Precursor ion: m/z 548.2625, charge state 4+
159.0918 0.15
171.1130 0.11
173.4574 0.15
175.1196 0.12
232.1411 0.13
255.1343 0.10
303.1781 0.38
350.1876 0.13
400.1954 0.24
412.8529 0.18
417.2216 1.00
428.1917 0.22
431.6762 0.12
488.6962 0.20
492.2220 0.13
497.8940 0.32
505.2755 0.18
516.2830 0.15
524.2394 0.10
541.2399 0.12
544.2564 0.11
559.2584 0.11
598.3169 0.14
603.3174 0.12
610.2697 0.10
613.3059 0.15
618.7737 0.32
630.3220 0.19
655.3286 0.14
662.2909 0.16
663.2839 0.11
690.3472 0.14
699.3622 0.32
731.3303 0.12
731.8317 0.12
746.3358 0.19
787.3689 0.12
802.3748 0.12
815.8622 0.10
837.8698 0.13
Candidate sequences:
- TPKKEDPASPWLGDNVNAGR, carrying a calcium ion in place of two protons (+37.947 Da) at an undetermined site, 40%
Observed mass: 2189.021 Da
Matched peaks:
159.0918  immonium W
171.1130  a2+
175.1196  y1+
232.1411  y2+
303.1781  y3+
350.1876  b6++
400.1954  y4-NH3+
417.2216  y4+
516.2830  y5+
598.3169  internal PKKED
610.2697  y11-NH3++
613.3059  y6-NH3+
618.7737  y11++
630.3220  y6+
662.2909  y12++
699.3622  b6+
746.3358  y14++
837.8698  b15++

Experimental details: The specimen is from Fusobacterium nucleatum subsp. nucleatum ATCC 23726. Sample details: strain: ATCC 23726. Enzymatic digestion was performed using trypsin. The peptide ions were fragmented by HCD; the mass spectrometer was Orbitrap Fusion.